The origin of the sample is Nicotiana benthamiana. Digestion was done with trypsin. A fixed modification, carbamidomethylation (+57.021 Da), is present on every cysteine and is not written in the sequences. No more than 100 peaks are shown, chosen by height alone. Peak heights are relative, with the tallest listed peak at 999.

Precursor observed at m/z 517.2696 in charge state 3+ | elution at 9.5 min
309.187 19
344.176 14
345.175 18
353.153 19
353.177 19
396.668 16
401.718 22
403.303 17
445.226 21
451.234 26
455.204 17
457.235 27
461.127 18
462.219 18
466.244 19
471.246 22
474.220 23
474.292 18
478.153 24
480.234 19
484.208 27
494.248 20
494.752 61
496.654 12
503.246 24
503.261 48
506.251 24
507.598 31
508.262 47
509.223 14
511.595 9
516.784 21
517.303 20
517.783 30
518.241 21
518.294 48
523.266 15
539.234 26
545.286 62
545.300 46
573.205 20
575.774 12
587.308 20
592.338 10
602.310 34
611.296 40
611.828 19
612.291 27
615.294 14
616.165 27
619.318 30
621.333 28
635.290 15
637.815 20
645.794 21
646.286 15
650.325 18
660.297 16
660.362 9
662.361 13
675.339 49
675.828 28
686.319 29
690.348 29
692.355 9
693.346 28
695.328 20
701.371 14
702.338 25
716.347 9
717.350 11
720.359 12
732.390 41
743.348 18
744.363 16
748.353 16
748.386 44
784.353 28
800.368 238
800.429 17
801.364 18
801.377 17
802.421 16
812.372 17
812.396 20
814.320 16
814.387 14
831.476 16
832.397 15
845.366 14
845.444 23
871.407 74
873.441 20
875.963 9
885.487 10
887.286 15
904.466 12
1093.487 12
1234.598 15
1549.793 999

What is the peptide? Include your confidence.
SLKTDEKELETEK
Estimated probability: 99%
Lower-ranked matches: none in contention

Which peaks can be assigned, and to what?
506.251 is y4; 619.318 is y5; 748.386 is y6; 503.261 is y8++; 611.296 is y10++; 675.339 is y11++; 545.286 is b5; 802.421 is b7; 401.718 is b7++; 466.244 is b8++; 587.308 is b10++; 637.815 is b11++; 702.338 is b12++; 602.310 is y5-NH3; 494.248 is y8-H2O++; 494.752 is y8-NH3++; 457.235 is b8-H2O++; 693.346 is b12-H2O++; 511.595 is p-NH3+++; 1549.793 is p

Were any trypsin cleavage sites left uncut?
Yes, 2: after K3 and K7.

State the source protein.
Nuclear matrix constituent protein 1-like protein isoform X1 (LOC104233303, A0A1U7X2D8, Nicotiana sylvestris), residues 430 to 442 (shared; other genes: 1).

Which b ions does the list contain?
b5, b7, b8, b10, b11 and b12.

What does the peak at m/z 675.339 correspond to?
The ion y11++ gives the peak at m/z 675.339; it corresponds to the last 11 residues (KTDEKELETEK), charge 2+.